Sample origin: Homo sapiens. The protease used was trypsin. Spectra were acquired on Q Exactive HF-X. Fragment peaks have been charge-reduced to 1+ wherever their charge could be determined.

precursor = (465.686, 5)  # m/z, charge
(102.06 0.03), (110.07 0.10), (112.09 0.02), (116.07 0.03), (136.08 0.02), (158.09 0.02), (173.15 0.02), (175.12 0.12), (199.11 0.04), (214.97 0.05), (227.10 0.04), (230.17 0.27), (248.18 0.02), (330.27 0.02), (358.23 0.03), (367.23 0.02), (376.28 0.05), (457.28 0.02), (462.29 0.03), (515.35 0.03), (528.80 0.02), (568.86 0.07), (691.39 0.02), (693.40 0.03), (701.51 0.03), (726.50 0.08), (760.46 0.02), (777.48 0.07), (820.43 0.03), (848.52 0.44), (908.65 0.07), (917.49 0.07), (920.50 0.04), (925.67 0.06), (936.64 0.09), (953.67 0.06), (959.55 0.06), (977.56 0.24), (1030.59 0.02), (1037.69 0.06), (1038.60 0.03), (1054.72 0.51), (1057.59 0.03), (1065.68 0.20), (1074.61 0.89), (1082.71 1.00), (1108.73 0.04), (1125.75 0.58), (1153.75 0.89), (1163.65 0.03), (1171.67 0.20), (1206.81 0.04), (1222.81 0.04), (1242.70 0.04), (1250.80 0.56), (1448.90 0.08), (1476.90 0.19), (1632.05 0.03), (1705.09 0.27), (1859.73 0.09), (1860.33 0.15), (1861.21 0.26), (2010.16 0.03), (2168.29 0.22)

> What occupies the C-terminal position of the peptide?
That is arginine (R).

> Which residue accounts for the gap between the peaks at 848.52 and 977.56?
The distance between the peaks is 129.04, which fits the residue mass of glutamate (E), 129.04.

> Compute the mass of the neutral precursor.
A neutral mass of 2323.394 Da follows from (m/z − 1.00728) × 5.

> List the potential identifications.
1. (+229.16)-K(+229.16)RPLEAPPEAGSTK(+229.16)R	secure, 98%

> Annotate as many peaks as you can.
175.12,y1+
777.48,y5+
848.52,y6+
977.56,y7+
1074.61,y8+
1171.67,y9+
1242.70,y10+
953.67,b4+
1082.71,b5+
1153.75,b6+
1250.80,b7+
1476.90,b9+
158.09,y1-NH3+
515.35,y2-NH3+
760.46,y5-NH3+
959.55,y7-H2O+
1057.59,y8-NH3+
528.80,y8-H2O++
726.50,b2-NH3+
936.64,b4-NH3+
1065.68,b5-NH3+
568.86,b6-NH3++
925.67,a4+
1054.72,a5+
1125.75,a6+
1222.81,a7+
1448.90,a9+
462.29,parent-NH3^5
199.11,int(PE-CO)
227.10,int(PE)
102.06,imm E
112.09,imm R-NH3
230.17,cleaved tag

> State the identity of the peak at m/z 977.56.
At m/z 977.56 the ion is y7+, which denotes the last 7 residues (EAGSTKR), charge 1+.

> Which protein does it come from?
RNA-binding protein Nova-1 (NOVA1, P51513), residues 27 to 41.

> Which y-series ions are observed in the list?
y1, y5, y6, y7, y8, y9 and y10.

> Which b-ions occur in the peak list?
b4, b5, b6, b7 and b9.